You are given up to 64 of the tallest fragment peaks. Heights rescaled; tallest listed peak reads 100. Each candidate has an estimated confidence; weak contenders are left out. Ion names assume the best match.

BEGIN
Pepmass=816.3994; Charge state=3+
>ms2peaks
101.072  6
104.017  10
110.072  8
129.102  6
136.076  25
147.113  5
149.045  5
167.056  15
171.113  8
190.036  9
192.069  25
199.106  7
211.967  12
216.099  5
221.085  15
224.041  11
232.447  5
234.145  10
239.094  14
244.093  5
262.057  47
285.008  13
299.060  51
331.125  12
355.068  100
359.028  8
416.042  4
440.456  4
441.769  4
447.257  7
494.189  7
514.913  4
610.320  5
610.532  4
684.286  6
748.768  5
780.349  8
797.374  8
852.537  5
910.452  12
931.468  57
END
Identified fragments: 147.113 -> y1 +K, 234.145 -> y2 +S, 447.257 -> y4 +NV, 610.320 -> y5 +Y, 931.468 -> y8 +PSH, 199.106 -> b2 +TP, 684.286 -> b6, 797.374 -> b7 +I, 910.452 -> b8 +I, 129.102 -> y1-H2O, 780.349 -> b7-NH3, 171.113 -> a2, 331.125 -> int. SQD, 494.189 -> int. YSQD, 101.072 -> imm. Q, 110.072 -> imm. H, 136.076 -> imm. Y
Top candidate: TPENNQIIYSQDIPSHYNVSK - high
PTMs: none; Molecular formula: C107H163N29O37; Calculated mass: 2446.1765 Da; Share of listed intensity explained: 34%; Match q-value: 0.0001; Source protein: Immunity protein YezG (yezG, C0H3X4); Protein positions: 42-62; Organism: Bacillus subtilis; Neutral mass: 2446.176 Da

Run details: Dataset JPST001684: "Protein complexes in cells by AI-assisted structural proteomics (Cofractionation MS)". The sample was taken from Bacillus subtilis subsp. subtilis str. 168. Recorded for this sample: strain: 168. The enzyme used for digestion was trypsin. The mass spectrometer was Q Exactive.